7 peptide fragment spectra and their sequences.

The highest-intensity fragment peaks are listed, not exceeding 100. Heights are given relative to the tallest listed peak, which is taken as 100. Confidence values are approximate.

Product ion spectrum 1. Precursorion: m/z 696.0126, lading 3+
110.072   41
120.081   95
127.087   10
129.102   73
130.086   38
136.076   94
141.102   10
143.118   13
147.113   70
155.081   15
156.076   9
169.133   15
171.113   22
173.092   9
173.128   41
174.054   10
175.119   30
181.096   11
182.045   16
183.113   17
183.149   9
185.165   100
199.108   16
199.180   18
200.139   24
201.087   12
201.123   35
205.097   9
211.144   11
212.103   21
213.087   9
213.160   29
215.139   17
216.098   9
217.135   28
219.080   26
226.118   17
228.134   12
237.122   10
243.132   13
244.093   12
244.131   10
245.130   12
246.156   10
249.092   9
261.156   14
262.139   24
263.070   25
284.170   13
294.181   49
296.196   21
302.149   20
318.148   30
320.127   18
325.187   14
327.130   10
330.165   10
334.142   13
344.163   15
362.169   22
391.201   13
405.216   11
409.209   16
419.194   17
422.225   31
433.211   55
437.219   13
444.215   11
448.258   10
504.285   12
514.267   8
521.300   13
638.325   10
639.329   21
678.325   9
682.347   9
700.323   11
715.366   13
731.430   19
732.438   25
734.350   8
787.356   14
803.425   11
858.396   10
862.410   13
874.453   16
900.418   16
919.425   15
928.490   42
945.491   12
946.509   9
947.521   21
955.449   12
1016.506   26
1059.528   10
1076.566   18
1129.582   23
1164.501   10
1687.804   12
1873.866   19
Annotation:
185.165 → a2
120.081 → imm(F)
136.076 → imm(Y)
129.102 → y1-H2O
147.113 → y1
294.181 → y2
130.086 → y1-NH3
213.160 → b2
302.149 → internal FGP
1873.866 → y17
226.118 → internal GPA
419.194 → internal PSSF
900.418 → y16-NH3++
409.209 → y3
787.356 → y6
391.201 → y3-H2O
1687.804 → y15
955.449 → y8
444.215 → internal GETR
700.323 → y5
858.396 → y7
Peptide: VLGETRPSSFGPASYQDFK (secure, 99%)
Bond coverage: 9 of 18 | Protein: Calpain-A isoform X4 (LOC118276629, A0A9R0DYZ4) | Position in protein: 95-113 | Precursor neutral mass: 2085.016 Da

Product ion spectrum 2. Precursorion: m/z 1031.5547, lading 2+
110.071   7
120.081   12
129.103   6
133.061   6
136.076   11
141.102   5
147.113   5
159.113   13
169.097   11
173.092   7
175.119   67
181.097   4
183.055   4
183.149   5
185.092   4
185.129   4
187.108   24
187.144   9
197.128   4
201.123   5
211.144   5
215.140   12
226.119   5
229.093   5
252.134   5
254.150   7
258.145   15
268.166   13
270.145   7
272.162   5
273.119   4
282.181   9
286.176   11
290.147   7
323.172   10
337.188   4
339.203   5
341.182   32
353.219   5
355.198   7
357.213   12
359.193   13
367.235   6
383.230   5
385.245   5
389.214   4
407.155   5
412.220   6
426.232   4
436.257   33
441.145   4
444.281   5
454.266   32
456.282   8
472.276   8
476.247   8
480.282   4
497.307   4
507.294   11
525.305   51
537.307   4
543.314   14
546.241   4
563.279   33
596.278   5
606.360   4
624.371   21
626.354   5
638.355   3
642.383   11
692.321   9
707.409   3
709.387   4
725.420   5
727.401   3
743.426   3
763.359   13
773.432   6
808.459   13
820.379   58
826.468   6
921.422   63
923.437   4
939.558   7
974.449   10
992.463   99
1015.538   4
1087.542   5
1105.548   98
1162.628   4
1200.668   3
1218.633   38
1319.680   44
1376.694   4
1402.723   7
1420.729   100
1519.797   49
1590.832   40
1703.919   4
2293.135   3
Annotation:
1420.729 → y14
992.463 → y10
1105.548 → y11
175.119 → y1
921.422 → y9
820.379 → y8
525.305 → b6-H2O
1519.797 → y15
1319.680 → y13
1590.832 → y16
1218.633 → y12
563.279 → y5
341.182 → b4-H2O
454.266 → b5-H2O
187.108 → b2
624.371 → b7-H2O
258.145 → b3
543.314 → b6
763.359 → y7
359.193 → b4
159.113 → a2
268.166 → internal ATL-H2O
215.140 → internal TL
357.213 → internal ATLA
169.097 → b2-H2O
642.383 → b7
286.176 → internal ATL
974.449 → y10-H2O
692.321 → y6
187.144 → internal TL-CO
472.276 → b5
476.247 → y4
290.147 → y2
1402.723 → y14-H2O
254.150 → internal VAT-H2O
173.092 → internal AT
939.558 → b10-H2O
826.468 → b9-H2O
1087.542 → y11-H2O
725.420 → b8-H2O
385.245 → internal VATL
444.281 → a5
272.162 → internal VAT
201.123 → internal VT
389.214 → y3
1703.919 → y17
197.128 → internal TL-H2O
273.119 → y2-NH3
185.129 → internal LA
743.426 → b8
Peptide: SVATLAVTTLLATGAESSVDR (secure, 99%)
Bond coverage: 19 of 20 | Precursor neutral mass: 2061.095 Da

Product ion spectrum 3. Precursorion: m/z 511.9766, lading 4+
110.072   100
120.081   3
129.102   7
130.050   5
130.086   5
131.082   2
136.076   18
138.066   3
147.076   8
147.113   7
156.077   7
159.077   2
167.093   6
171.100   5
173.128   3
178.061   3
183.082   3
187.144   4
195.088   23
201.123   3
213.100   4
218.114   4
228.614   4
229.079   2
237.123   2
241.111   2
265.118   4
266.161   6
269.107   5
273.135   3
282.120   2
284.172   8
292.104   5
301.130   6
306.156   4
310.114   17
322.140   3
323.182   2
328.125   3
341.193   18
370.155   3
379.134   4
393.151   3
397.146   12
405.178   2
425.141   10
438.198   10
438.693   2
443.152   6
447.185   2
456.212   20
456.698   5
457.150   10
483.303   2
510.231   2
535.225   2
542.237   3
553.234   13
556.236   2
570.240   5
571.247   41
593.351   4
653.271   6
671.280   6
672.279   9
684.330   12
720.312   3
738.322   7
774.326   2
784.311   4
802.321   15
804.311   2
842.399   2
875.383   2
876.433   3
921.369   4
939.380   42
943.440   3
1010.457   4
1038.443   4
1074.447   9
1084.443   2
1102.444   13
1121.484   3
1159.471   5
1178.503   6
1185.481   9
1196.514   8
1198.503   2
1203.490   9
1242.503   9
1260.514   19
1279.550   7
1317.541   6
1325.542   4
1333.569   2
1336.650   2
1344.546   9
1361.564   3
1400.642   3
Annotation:
110.072 → imm(H)
939.380 → b8
571.247 → y5
195.088 → b2
1260.514 → b11
341.193 → y3
136.076 → imm(Y)
310.114 → b3
802.321 → b7
553.234 → y5-H2O
1102.444 → b9
684.330 → y6
425.141 → internal DDGH
457.150 → b4
1074.447 → a9
1203.490 → b10
1242.503 → b11-H2O
672.279 → b12-H2O++
1185.481 → b10-H2O
1196.514 → b11-CH4SO
284.172 → y2
129.102 → y1-H2O
147.113 → y1
738.322 → b7-CH4SO
301.130 → internal HY
167.093 → a2
266.161 → y2-H2O
653.271 → b6-H2O
671.280 → b6
130.086 → y1-NH3
292.104 → b3-H2O
269.107 → internal MH
570.240 → b5
171.100 → y3++
1038.443 → b9-CH4SO
921.369 → b8-H2O
228.614 → y4++
784.311 → b7-H2O
265.118 → internal YT
542.237 → a5
370.155 → internal TMH
1361.564 → b12
322.140 → internal YTG
273.135 → internal HY-CO
393.151 → b4-CH4SO
943.440 → y9
1333.569 → a12
282.120 → a3
1084.443 → b9-H2O
237.123 → internal YT-CO
229.079 → b4++
323.182 → y3-H2O
774.326 → a7
241.111 → internal MH-CO
875.383 → b8-CH4SO
842.399 → y8
131.082 → internal TG-CO
159.077 → internal TG
Peptide: HGDM[Oxidation]LTMHYTGTLDDGHK (secure, 99%)
Bond coverage: 16 of 17 | Protein: peptidylprolyl isomerase (LOC118277063, A0A9R0DFR9) | Position in protein: 42-59 | Precursor neutral mass: 2043.877 Da

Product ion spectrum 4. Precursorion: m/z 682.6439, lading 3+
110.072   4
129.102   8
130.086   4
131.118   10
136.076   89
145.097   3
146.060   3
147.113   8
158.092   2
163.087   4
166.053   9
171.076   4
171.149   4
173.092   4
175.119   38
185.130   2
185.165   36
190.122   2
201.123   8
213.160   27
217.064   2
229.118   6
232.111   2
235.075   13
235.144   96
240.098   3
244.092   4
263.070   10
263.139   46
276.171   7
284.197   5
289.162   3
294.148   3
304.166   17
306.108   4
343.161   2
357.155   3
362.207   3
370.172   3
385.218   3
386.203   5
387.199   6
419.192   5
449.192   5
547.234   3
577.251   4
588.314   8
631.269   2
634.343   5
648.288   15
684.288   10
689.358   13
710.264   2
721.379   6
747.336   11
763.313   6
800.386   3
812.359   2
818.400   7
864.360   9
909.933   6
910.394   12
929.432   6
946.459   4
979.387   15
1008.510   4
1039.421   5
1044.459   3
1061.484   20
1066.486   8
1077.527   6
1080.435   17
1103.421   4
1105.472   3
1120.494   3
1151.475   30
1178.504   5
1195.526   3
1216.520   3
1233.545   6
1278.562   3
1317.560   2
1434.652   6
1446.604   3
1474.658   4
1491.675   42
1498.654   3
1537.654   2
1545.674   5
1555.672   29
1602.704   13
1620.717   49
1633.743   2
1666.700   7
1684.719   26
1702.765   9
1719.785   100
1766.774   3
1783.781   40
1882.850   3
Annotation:
1719.785 → y15-CH4SO
235.144 → a2
136.076 → imm(Y)
1620.717 → y14-CH4SO
263.139 → b2
1491.675 → y13-CH4SO
1783.781 → y15
175.119 → y1
1555.672 → y13
1684.719 → y14
684.288 → y5
1066.486 → y8
1666.700 → y14-H2O
1434.652 → y12-CH4SO
387.199 → y3
1178.504 → y9-NH3
110.072 → imm(H)
244.092 → internal EGG
1498.654 → y12
1278.562 → y10-CH4SO
1766.774 → y15-NH3
1882.850 → y16
1195.526 → y9
362.207 → b3
370.172 → y3-NH3
547.234 → y4
158.092 → y1-NH3
1537.654 → y13-H2O
343.161 → internal VEGG
Peptide: YVVEGGVM[Oxidation]ERPEHC[Carbamidomethyl]PDR (secure, 99%)
Bond coverage: 11 of 16 | Precursor neutral mass: 2044.910 Da

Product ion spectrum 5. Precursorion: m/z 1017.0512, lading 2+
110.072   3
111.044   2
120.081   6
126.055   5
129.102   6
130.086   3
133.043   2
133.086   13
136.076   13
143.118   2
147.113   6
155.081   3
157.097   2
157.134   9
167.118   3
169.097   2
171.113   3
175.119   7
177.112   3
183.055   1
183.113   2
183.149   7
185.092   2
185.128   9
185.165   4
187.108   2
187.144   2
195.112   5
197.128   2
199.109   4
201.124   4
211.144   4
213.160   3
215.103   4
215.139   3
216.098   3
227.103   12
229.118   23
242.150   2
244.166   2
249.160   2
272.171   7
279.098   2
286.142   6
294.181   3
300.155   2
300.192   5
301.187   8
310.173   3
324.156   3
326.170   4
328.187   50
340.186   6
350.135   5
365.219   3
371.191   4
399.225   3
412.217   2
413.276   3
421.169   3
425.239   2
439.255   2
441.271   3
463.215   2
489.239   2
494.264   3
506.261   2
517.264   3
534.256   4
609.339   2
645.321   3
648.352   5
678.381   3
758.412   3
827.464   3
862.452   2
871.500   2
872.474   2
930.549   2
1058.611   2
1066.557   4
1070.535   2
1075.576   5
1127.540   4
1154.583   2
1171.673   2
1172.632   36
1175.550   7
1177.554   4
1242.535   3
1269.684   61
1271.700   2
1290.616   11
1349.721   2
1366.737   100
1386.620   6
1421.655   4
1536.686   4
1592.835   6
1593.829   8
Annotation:
1366.737 → y13
1269.684 → y12
328.187 → b3
1172.632 → y11
229.118 → b2
227.103 → internal PE
1593.829 → y15 M+1
301.187 → y3
183.149 → internal LP-CO
147.113 → y1
340.186 → internal LPE
120.081 → imm(F)
1592.835 → y15
129.102 → y1-H2O
300.192 → a3
1075.576 → y10
195.112 → internal PP
199.109 → internal PE-CO
211.144 → internal LP
201.124 → a2
185.165 → internal VL-CO
215.103 → internal DV
441.271 → b4
413.276 → a4
517.264 → y5
213.160 → internal VL
324.156 → internal PEP
130.086 → y1-NH3
155.081 → internal PG
167.118 → internal PP-CO
645.321 → y6
216.098 → internal QS
310.173 → b3-H2O
244.166 → y2
425.239 → internal DVLP
439.255 → internal VLPE
187.108 → internal DV-CO
1349.721 → y13-NH3
412.217 → y4-H2O
609.339 → internal PPPGFL
242.150 → internal LQ
Peptide: IDVLPEPPPGFLLQSEGPK (secure, 99%)
Bond coverage: 12 of 18 | Precursor neutral mass: 2032.088 Da

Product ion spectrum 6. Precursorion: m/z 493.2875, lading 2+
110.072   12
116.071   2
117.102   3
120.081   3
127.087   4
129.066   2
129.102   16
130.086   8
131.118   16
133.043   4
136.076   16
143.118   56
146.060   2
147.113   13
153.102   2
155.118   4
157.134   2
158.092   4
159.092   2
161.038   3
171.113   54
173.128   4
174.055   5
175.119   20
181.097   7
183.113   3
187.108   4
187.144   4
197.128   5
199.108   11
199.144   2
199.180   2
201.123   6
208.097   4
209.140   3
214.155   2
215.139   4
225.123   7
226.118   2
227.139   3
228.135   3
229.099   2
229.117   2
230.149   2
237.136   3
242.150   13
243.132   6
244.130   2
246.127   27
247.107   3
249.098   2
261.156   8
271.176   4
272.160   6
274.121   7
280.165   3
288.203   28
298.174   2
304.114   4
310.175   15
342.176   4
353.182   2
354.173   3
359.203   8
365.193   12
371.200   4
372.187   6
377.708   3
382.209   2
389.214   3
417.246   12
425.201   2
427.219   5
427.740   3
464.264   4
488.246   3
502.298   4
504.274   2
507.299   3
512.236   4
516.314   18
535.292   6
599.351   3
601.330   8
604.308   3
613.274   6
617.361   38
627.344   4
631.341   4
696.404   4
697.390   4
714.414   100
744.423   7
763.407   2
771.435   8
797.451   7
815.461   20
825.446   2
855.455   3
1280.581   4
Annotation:
129.102 → y1-H2O
242.150 → b2
147.113 → y1
261.156 → y2
130.086 → y1-NH3
225.123 → b2-NH3
744.423 → y6
372.187 → y3-NH3
502.298 → y4
631.341 → y5
389.214 → y3
855.455 → y7-NH3
427.740 → y7-H2O++
214.155 → a2
244.130 → y2-NH3
Peptide: LQLEIQNK (probable, 90%)
Bond coverage: 6 of 7 | Precursor neutral mass: 984.560 Da

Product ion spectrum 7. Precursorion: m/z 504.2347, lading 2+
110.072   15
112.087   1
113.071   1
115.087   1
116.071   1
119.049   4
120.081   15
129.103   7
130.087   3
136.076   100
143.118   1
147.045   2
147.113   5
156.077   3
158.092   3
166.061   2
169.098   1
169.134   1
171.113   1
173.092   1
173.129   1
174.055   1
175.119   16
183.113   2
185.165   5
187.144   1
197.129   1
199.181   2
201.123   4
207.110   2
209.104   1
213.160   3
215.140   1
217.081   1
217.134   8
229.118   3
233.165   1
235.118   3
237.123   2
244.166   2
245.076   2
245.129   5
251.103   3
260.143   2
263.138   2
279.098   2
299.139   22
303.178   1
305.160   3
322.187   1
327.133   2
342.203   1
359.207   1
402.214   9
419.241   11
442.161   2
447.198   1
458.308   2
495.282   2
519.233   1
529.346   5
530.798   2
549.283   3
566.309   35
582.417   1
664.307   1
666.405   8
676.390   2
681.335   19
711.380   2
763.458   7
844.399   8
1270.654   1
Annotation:
136.076 → imm(Y)
566.309 → y4
299.139 → a2
681.335 → y5
175.119 → y1
120.081 → imm(F)
419.241 → y3
402.214 → y3-NH3
217.134 → internal FP-CO
844.399 → y6
245.129 → internal FP
549.283 → y4-NH3
251.103 → internal YD-CO
158.092 → y1-NH3
305.160 → y2-NH3
279.098 → internal YD
327.133 → b2
442.161 → b3
322.187 → y2
112.087 → imm(R-NH3)
664.307 → y5-NH3
Peptide: YYDFPFR (secure, 99%)
Bond coverage: 6 of 6 | Precursor neutral mass: 1006.455 Da

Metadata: The study's record names Spodoptera frugiperda and Trichoplusia ni. Protease for the digest: trypsin. The peak lists were processed by MaxQuant, which moves fragments of known charge to their 1+ m/z.